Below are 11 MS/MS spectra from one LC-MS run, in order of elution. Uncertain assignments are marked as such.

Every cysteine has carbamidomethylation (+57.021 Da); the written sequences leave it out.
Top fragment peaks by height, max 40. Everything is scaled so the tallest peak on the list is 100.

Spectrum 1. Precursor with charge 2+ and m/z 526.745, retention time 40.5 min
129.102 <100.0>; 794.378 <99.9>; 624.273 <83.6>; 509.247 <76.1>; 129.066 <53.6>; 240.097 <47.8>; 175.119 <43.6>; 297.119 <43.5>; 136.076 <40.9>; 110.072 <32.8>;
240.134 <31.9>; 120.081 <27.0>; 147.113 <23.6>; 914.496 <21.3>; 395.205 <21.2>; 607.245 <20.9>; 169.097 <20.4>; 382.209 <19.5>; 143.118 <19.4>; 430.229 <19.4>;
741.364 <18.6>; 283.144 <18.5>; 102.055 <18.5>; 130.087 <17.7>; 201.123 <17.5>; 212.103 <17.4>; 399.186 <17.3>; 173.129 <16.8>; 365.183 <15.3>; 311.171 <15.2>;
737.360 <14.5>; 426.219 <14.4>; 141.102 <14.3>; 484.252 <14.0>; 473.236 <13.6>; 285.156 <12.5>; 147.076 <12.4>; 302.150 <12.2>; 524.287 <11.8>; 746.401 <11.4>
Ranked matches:
- EQGLDNGYR selected as M+1, 99%
PTMs: none; Backbone bonds with an ion: 6 of 8; Residues the ladder does not order: E1-Q2, G7-Y8
Peak assignments:
129.102 <100.0> <?>; 794.378 <99.9> <y7>; 624.273 <83.6> <y5>; 509.247 <76.1> <y4>; 129.066 <53.6> <?>; 240.097 <47.8> <b2-H2O>; 175.119 <43.6> <y1>; 297.119 <43.5> <b3-H2O>; 136.076 <40.9> <Y immonium>; 110.072 <32.8> <?>;
240.134 <31.9> <?>; 120.081 <27.0> <?>; 147.113 <23.6> <?>; 914.496 <21.3> <?>; 395.205 <21.2> <y3>; 607.245 <20.9> <y5-NH3>; 169.097 <20.4> <?>; 382.209 <19.5> <?>; 143.118 <19.4> <?>; 430.229 <19.4> <?>;
741.364 <18.6> <?>; 283.144 <18.5> <?>; 102.055 <18.5> <a1>; 130.087 <17.7> <?>; 201.123 <17.5> <?>; 212.103 <17.4> <?>; 399.186 <17.3> <?>; 173.129 <16.8> <?>; 365.183 <15.3> <?>; 311.171 <15.2> <?>;
737.360 <14.5> <y6>; 426.219 <14.4> <?>; 141.102 <14.3> <?>; 484.252 <14.0> <?>; 473.236 <13.6> <?>; 285.156 <12.5> <?>; 147.076 <12.4> <?>; 302.150 <12.2> <?>; 524.287 <11.8> <?>; 746.401 <11.4> <?>

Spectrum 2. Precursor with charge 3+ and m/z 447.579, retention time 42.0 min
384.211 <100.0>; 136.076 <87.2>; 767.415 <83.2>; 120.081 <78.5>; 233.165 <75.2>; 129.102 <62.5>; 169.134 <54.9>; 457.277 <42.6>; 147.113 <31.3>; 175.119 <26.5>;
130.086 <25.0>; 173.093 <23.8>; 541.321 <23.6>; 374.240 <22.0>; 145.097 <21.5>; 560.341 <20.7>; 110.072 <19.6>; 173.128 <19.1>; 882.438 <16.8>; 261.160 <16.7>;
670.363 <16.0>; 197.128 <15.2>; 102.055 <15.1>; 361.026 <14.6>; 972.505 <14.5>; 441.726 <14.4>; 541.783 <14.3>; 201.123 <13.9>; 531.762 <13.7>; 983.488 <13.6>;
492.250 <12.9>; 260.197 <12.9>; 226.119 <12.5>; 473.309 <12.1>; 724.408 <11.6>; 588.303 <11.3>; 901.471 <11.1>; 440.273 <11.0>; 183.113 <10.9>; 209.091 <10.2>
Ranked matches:
- PVTAASDNKPNVK, 85%
PTMs: none; Backbone bonds with an ion: 5 of 12; Residues the ladder does not order: P1-V2, T3-A4, S6-K9, P10-V12
Peak assignments:
384.211 <100.0> <?>; 136.076 <87.2> <?>; 767.415 <83.2> <?>; 120.081 <78.5> <?>; 233.165 <75.2> <?>; 129.102 <62.5> <y1-H2O>; 169.134 <54.9> <a2>; 457.277 <42.6> <y4>; 147.113 <31.3> <y1>; 175.119 <26.5> <?>;
130.086 <25.0> <y1-NH3>; 173.093 <23.8> <?>; 541.321 <23.6> <?>; 374.240 <22.0> <?>; 145.097 <21.5> <?>; 560.341 <20.7> <?>; 110.072 <19.6> <?>; 173.128 <19.1> <?>; 882.438 <16.8> <?>; 261.160 <16.7> <?>;
670.363 <16.0> <?>; 197.128 <15.2> <b2>; 102.055 <15.1> <?>; 361.026 <14.6> <?>; 972.505 <14.5> <y9>; 441.726 <14.4> <?>; 541.783 <14.3> <?>; 201.123 <13.9> <?>; 531.762 <13.7> <?>; 983.488 <13.6> <?>;
492.250 <12.9> <?>; 260.197 <12.9> <?>; 226.119 <12.5> <?>; 473.309 <12.1> <?>; 724.408 <11.6> <?>; 588.303 <11.3> <?>; 901.471 <11.1> <y8>; 440.273 <11.0> <?>; 183.113 <10.9> <?>; 209.091 <10.2> <?>

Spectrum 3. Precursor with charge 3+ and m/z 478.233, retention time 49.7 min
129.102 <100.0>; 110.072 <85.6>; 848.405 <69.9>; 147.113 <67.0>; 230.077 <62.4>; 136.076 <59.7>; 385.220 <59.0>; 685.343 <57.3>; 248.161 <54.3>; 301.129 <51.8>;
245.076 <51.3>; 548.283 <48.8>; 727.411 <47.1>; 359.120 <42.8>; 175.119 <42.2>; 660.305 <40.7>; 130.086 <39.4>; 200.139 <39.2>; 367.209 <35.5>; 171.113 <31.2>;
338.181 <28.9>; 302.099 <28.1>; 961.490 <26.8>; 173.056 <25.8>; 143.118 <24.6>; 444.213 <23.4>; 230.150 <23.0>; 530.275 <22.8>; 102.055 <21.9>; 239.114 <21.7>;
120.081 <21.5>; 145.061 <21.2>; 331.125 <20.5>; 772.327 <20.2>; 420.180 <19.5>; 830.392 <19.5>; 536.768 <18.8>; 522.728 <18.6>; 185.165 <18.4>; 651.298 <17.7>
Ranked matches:
- LGGDELYHYHTK, 99%
PTMs: none; Backbone bonds with an ion: 9 of 11; Residues the ladder does not order: G3-E5
Peak assignments:
129.102 <100.0> <y1-H2O>; 110.072 <85.6> <H immonium>; 848.405 <69.9> <y6>; 147.113 <67.0> <y1>; 230.077 <62.4> <internal GGD>; 136.076 <59.7> <Y immonium>; 385.220 <59.0> <y3>; 685.343 <57.3> <y5>; 248.161 <54.3> <y2>; 301.129 <51.8> <internal YH>;
245.076 <51.3> <internal DE>; 548.283 <48.8> <y4>; 727.411 <47.1> <?>; 359.120 <42.8> <internal GGDE>; 175.119 <42.2> <?>; 660.305 <40.7> <y11++>; 130.086 <39.4> <y1-NH3>; 200.139 <39.2> <a3>; 367.209 <35.5> <y3-H2O>; 171.113 <31.2> <b2>;
338.181 <28.9> <?>; 302.099 <28.1> <internal GDE>; 961.490 <26.8> <y7>; 173.056 <25.8> <internal GD>; 143.118 <24.6> <a2>; 444.213 <23.4> <?>; 230.150 <23.0> <y2-H2O>; 530.275 <22.8> <y4-H2O>; 102.055 <21.9> <E immonium>; 239.114 <21.7> <internal HT>;
120.081 <21.5> <?>; 145.061 <21.2> <internal GD-CO>; 331.125 <20.5> <?>; 772.327 <20.2> <?>; 420.180 <19.5> <?>; 830.392 <19.5> <y6-H2O>; 536.768 <18.8> <y8-H2O++>; 522.728 <18.6> <?>; 185.165 <18.4> <?>; 651.298 <17.7> <y11-H2O++>

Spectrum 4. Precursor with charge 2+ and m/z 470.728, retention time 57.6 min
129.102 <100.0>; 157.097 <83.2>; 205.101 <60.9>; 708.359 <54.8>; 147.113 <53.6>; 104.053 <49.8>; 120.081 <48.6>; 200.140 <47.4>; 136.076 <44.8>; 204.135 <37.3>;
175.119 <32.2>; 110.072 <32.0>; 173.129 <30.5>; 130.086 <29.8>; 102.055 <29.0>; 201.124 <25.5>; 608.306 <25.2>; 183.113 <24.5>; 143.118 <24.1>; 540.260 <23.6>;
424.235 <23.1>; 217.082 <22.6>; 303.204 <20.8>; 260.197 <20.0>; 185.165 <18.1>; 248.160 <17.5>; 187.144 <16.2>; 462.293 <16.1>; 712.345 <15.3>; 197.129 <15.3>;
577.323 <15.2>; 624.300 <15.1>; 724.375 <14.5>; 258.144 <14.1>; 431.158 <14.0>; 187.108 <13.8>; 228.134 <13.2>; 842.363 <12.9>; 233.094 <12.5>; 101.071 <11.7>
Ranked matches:
- TMYNGAVGK, 25%
- TDAIYMAR, 25%
Peak assignments, taking the likeliest candidate:
129.102 <100.0> <y1-H2O>; 157.097 <83.2> <?>; 205.101 <60.9> <a2>; 708.359 <54.8> <y7>; 147.113 <53.6> <y1>; 104.053 <49.8> <M immonium>; 120.081 <48.6> <?>; 200.140 <47.4> <?>; 136.076 <44.8> <Y immonium>; 204.135 <37.3> <y2>;
175.119 <32.2> <?>; 110.072 <32.0> <?>; 173.129 <30.5> <?>; 130.086 <29.8> <y1-NH3>; 102.055 <29.0> <?>; 201.124 <25.5> <?>; 608.306 <25.2> <?>; 183.113 <24.5> <?>; 143.118 <24.1> <?>; 540.260 <23.6> <?>;
424.235 <23.1> <?>; 217.082 <22.6> <?>; 303.204 <20.8> <y3>; 260.197 <20.0> <?>; 185.165 <18.1> <?>; 248.160 <17.5> <?>; 187.144 <16.2> <?>; 462.293 <16.1> <?>; 712.345 <15.3> <?>; 197.129 <15.3> <?>;
577.323 <15.2> <?>; 624.300 <15.1> <?>; 724.375 <14.5> <?>; 258.144 <14.1> <?>; 431.158 <14.0> <?>; 187.108 <13.8> <y2-NH3>; 228.134 <13.2> <internal GAV>; 842.363 <12.9> <?>; 233.094 <12.5> <b2>; 101.071 <11.7> <?>

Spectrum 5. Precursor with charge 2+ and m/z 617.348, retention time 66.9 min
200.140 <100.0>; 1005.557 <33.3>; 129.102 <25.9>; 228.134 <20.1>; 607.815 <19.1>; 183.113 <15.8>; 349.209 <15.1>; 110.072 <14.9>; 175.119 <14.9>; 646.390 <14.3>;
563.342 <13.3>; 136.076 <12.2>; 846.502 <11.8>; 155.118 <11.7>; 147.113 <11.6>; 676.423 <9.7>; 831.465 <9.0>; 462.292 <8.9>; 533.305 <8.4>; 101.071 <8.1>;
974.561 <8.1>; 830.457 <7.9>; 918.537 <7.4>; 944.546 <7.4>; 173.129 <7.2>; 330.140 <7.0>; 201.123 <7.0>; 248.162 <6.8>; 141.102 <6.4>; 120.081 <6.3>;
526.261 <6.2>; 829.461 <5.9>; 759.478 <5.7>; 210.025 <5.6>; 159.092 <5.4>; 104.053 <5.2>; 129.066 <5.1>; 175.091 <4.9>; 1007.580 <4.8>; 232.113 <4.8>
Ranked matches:
- NISNQLTITTK selected as M+1, 99%
PTMs: none; Backbone bonds with an ion: 8 of 10; Residues the ladder does not order: N1-I2, N4-Q5
Peak assignments:
200.140 <100.0> <a2>; 1005.557 <33.3> <y9>; 129.102 <25.9> <y1-H2O>; 228.134 <20.1> <b2>; 607.815 <19.1> <?>; 183.113 <15.8> <internal IS-H2O>; 349.209 <15.1> <y3>; 110.072 <14.9> <?>; 175.119 <14.9> <?>; 646.390 <14.3> <?>;
563.342 <13.3> <y5>; 136.076 <12.2> <?>; 846.502 <11.8> <?>; 155.118 <11.7> <?>; 147.113 <11.6> <y1>; 676.423 <9.7> <y6>; 831.465 <9.0> <?>; 462.292 <8.9> <y4>; 533.305 <8.4> <?>; 101.071 <8.1> <Q immonium>;
974.561 <8.1> <?>; 830.457 <7.9> <?>; 918.537 <7.4> <y8>; 944.546 <7.4> <?>; 173.129 <7.2> <internal IS-CO>; 330.140 <7.0> <internal SNQ>; 201.123 <7.0> <internal IS>; 248.162 <6.8> <y2>; 141.102 <6.4> <?>; 120.081 <6.3> <?>;
526.261 <6.2> <?>; 829.461 <5.9> <?>; 759.478 <5.7> <?>; 210.025 <5.6> <?>; 159.092 <5.4> <?>; 104.053 <5.2> <?>; 129.066 <5.1> <?>; 175.091 <4.9> <?>; 1007.580 <4.8> <?>; 232.113 <4.8> <?>

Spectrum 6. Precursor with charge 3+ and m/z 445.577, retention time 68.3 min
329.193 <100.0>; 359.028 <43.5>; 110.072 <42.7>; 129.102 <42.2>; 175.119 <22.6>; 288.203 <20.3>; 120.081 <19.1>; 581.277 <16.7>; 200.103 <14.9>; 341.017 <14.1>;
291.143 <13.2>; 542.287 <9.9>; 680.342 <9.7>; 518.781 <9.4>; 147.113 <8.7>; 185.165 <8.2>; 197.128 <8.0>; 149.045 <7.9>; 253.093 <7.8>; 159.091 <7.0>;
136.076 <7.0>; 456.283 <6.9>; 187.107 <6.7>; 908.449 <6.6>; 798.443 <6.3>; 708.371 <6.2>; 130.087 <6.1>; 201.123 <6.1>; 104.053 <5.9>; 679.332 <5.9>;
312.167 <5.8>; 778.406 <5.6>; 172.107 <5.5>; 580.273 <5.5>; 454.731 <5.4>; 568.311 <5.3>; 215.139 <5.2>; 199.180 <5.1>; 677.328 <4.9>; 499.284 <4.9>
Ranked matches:
- [Carbamyl]-GVVKDIVHDPGR, 80%
Peak assignments:
329.193 <100.0> <y3>; 359.028 <43.5> <?>; 110.072 <42.7> <H immonium>; 129.102 <42.2> <?>; 175.119 <22.6> <y1>; 288.203 <20.3> <?>; 120.081 <19.1> <?>; 581.277 <16.7> <y5>; 200.103 <14.9> <b2>; 341.017 <14.1> <?>;
291.143 <13.2> <y5++>; 542.287 <9.9> <b5>; 680.342 <9.7> <y6>; 518.781 <9.4> <y9++>; 147.113 <8.7> <?>; 185.165 <8.2> <?>; 197.128 <8.0> <?>; 149.045 <7.9> <?>; 253.093 <7.8> <internal HD>; 159.091 <7.0> <?>;
136.076 <7.0> <?>; 456.283 <6.9> <internal VKDI>; 187.107 <6.7> <?>; 908.449 <6.6> <y8>; 798.443 <6.3> <?>; 708.371 <6.2> <?>; 130.087 <6.1> <?>; 201.123 <6.1> <?>; 104.053 <5.9> <?>; 679.332 <5.9> <?>;
312.167 <5.8> <y3-NH3>; 778.406 <5.6> <?>; 172.107 <5.5> <a2>; 580.273 <5.5> <?>; 454.731 <5.4> <y8++>; 568.311 <5.3> <y10++>; 215.139 <5.2> <?>; 199.180 <5.1> <?>; 677.328 <4.9> <?>; 499.284 <4.9> <?>

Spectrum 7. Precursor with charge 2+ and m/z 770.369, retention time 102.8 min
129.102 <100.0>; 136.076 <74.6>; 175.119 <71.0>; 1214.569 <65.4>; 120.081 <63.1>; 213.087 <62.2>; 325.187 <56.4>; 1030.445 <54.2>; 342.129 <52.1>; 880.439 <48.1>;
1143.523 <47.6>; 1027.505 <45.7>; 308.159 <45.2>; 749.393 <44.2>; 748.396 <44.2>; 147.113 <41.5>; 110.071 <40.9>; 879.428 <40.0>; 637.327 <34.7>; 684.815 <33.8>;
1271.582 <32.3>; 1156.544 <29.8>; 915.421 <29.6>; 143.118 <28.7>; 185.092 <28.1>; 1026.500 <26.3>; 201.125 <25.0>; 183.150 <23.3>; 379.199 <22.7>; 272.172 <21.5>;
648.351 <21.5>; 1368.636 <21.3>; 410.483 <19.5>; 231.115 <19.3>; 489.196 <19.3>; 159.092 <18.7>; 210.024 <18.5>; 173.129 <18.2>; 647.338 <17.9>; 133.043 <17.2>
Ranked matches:
- GIPDEFMTSNLASR selected as M+2, 90%
PTMs: none; Backbone bonds with an ion: 5 of 13; Residues the ladder does not order: G1-E5, S9-S13
Peak assignments:
129.102 <100.0> <?>; 136.076 <74.6> <?>; 175.119 <71.0> <y1>; 1214.569 <65.4> <?>; 120.081 <63.1> <F immonium>; 213.087 <62.2> <?>; 325.187 <56.4> <?>; 1030.445 <54.2> <?>; 342.129 <52.1> <?>; 880.439 <48.1> <y8 isotope>;
1143.523 <47.6> <?>; 1027.505 <45.7> <y9 isotope>; 308.159 <45.2> <?>; 749.393 <44.2> <y7 isotope>; 748.396 <44.2> <y7>; 147.113 <41.5> <?>; 110.071 <40.9> <?>; 879.428 <40.0> <y8>; 637.327 <34.7> <?>; 684.815 <33.8> <?>;
1271.582 <32.3> <?>; 1156.544 <29.8> <?>; 915.421 <29.6> <?>; 143.118 <28.7> <a2>; 185.092 <28.1> <?>; 1026.500 <26.3> <y9>; 201.125 <25.0> <?>; 183.150 <23.3> <?>; 379.199 <22.7> <?>; 272.172 <21.5> <?>;
648.351 <21.5> <?>; 1368.636 <21.3> <?>; 410.483 <19.5> <?>; 231.115 <19.3> <?>; 489.196 <19.3> <?>; 159.092 <18.7> <?>; 210.024 <18.5> <?>; 173.129 <18.2> <?>; 647.338 <17.9> <y6>; 133.043 <17.2> <?>

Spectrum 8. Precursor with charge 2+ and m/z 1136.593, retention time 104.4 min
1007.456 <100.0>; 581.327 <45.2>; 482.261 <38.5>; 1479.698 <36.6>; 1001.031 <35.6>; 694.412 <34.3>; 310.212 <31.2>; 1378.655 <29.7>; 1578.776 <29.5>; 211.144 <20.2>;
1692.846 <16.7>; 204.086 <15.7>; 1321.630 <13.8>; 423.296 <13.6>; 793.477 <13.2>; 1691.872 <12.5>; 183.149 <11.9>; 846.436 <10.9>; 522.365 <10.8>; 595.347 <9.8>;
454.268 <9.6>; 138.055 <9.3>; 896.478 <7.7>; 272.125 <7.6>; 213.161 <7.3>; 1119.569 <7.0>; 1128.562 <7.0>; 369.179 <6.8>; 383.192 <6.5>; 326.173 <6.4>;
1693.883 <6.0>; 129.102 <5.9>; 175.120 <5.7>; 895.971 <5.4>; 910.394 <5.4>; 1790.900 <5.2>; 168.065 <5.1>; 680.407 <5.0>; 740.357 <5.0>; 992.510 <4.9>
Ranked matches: no reliable match

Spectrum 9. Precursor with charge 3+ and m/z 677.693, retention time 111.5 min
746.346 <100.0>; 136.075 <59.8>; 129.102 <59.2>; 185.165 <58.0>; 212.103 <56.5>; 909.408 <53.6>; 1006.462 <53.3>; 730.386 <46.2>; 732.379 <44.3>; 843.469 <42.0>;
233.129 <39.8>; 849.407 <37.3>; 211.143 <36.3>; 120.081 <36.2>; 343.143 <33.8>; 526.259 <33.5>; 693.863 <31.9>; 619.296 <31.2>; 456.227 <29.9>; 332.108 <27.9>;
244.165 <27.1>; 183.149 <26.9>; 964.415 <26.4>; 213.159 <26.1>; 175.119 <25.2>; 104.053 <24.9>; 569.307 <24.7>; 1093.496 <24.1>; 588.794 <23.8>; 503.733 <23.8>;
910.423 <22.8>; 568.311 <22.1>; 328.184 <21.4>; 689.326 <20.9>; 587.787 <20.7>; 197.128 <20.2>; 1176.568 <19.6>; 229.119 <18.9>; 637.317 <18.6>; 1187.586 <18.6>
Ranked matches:
- KFPVSNGIPNMLLKEDEV selected as M+1, 60%
Peak assignments:
746.346 <100.0> <?>; 136.075 <59.8> <?>; 129.102 <59.2> <?>; 185.165 <58.0> <?>; 212.103 <56.5> <?>; 909.408 <53.6> <?>; 1006.462 <53.3> <?>; 730.386 <46.2> <b7>; 732.379 <44.3> <y6>; 843.469 <42.0> <b8>;
233.129 <39.8> <?>; 849.407 <37.3> <?>; 211.143 <36.3> <?>; 120.081 <36.2> <F immonium>; 343.143 <33.8> <internal PNM>; 526.259 <33.5> <?>; 693.863 <31.9> <?>; 619.296 <31.2> <y5>; 456.227 <29.9> <internal IPNM>; 332.108 <27.9> <?>;
244.165 <27.1> <?>; 183.149 <26.9> <?>; 964.415 <26.4> <?>; 213.159 <26.1> <?>; 175.119 <25.2> <?>; 104.053 <24.9> <M immonium>; 569.307 <24.7> <internal PNMLL>; 1093.496 <24.1> <?>; 588.794 <23.8> <?>; 503.733 <23.8> <?>;
910.423 <22.8> <?>; 568.311 <22.1> <internal PVSNGI>; 328.184 <21.4> <b6-H2O++>; 689.326 <20.9> <?>; 587.787 <20.7> <?>; 197.128 <20.2> <?>; 1176.568 <19.6> <?>; 229.119 <18.9> <y2-H2O>; 637.317 <18.6> <?>; 1187.586 <18.6> <y10>

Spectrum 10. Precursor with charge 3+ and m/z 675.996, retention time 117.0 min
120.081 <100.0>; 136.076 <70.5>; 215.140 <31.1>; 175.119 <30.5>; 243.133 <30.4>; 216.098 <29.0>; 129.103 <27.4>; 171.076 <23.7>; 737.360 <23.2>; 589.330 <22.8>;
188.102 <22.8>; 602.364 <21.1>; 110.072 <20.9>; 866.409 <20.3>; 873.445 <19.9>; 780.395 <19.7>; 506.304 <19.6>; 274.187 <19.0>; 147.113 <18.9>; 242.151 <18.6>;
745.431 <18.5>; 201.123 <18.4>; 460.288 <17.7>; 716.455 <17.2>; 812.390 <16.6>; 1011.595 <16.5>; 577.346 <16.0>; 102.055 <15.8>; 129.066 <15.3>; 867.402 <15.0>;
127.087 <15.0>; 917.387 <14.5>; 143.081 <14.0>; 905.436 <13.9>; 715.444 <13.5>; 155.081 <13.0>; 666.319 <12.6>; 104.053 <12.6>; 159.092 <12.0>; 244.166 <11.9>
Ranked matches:
- NTSVM[Oxidation]EIEEHFREFIK selected as M+1, 35%
Peak assignments:
120.081 <100.0> <F immonium>; 136.076 <70.5> <?>; 215.140 <31.1> <?>; 175.119 <30.5> <?>; 243.133 <30.4> <?>; 216.098 <29.0> <b2>; 129.103 <27.4> <y1-H2O>; 171.076 <23.7> <?>; 737.360 <23.2> <?>; 589.330 <22.8> <?>;
188.102 <22.8> <a2>; 602.364 <21.1> <?>; 110.072 <20.9> <H immonium>; 866.409 <20.3> <?>; 873.445 <19.9> <y14-CH4SO++>; 780.395 <19.7> <y12-CH4SO++>; 506.304 <19.6> <?>; 274.187 <19.0> <?>; 147.113 <18.9> <y1>; 242.151 <18.6> <?>;
745.431 <18.5> <?>; 201.123 <18.4> <?>; 460.288 <17.7> <?>; 716.455 <17.2> <?>; 812.390 <16.6> <y12++>; 1011.595 <16.5> <?>; 577.346 <16.0> <?>; 102.055 <15.8> <E immonium>; 129.066 <15.3> <?>; 867.402 <15.0> <?>;
127.087 <15.0> <?>; 917.387 <14.5> <?>; 143.081 <14.0> <?>; 905.436 <13.9> <y14++>; 715.444 <13.5> <?>; 155.081 <13.0> <?>; 666.319 <12.6> <?>; 104.053 <12.6> <M immonium>; 159.092 <12.0> <?>; 244.166 <11.9> <?>

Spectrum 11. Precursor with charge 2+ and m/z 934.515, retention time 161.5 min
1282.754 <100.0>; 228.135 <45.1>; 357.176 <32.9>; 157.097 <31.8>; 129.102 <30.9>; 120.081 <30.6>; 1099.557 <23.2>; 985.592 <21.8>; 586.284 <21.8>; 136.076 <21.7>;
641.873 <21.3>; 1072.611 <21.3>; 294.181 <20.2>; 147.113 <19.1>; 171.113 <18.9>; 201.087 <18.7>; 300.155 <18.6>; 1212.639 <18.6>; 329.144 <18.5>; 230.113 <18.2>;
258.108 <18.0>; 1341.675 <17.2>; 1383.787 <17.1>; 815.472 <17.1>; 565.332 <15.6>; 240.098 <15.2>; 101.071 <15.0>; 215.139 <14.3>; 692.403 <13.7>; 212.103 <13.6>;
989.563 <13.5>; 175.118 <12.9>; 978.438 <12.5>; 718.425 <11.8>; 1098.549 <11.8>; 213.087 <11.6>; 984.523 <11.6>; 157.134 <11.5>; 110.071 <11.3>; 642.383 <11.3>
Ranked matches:
- [Carbamyl]-LAEQTPLSGLHIASLFK, 85%
PTMs: carbamylation on the N-terminus; Backbone bonds with an ion: 11 of 16; Residues the ladder does not order: P6-L7, G9-L10, H11-I12, A13-L15
Peak assignments:
1282.754 <100.0> <y12>; 228.135 <45.1> <b2>; 357.176 <32.9> <b3>; 157.097 <31.8> <b1>; 129.102 <30.9> <a1>; 120.081 <30.6> <F immonium>; 1099.557 <23.2> <?>; 985.592 <21.8> <y9>; 586.284 <21.8> <b5>; 136.076 <21.7> <?>;
641.873 <21.3> <y12++>; 1072.611 <21.3> <y10>; 294.181 <20.2> <y2>; 147.113 <19.1> <y1>; 171.113 <18.9> <internal GL>; 201.087 <18.7> <internal AE>; 300.155 <18.6> <?>; 1212.639 <18.6> <?>; 329.144 <18.5> <internal AEQ>; 230.113 <18.2> <internal QT>;
258.108 <18.0> <internal EQ>; 1341.675 <17.2> <?>; 1383.787 <17.1> <y13>; 815.472 <17.1> <y7>; 565.332 <15.6> <y5>; 240.098 <15.2> <internal EQ-H2O>; 101.071 <15.0> <Q immonium>; 215.139 <14.3> <?>; 692.403 <13.7> <y13++>; 212.103 <13.6> <internal QT-H2O>;
989.563 <13.5> <?>; 175.118 <12.9> <?>; 978.438 <12.5> <?>; 718.425 <11.8> <?>; 1098.549 <11.8> <?>; 213.087 <11.6> <?>; 984.523 <11.6> <?>; 157.134 <11.5> <?>; 110.071 <11.3> <H immonium>; 642.383 <11.3> <?>

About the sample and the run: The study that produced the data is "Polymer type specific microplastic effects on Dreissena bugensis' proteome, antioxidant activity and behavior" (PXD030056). Source organism: Dreissena rostriformis bugensis. The peptides come from proteins digested with trypsin. Instrument = Q Exactive HF-X.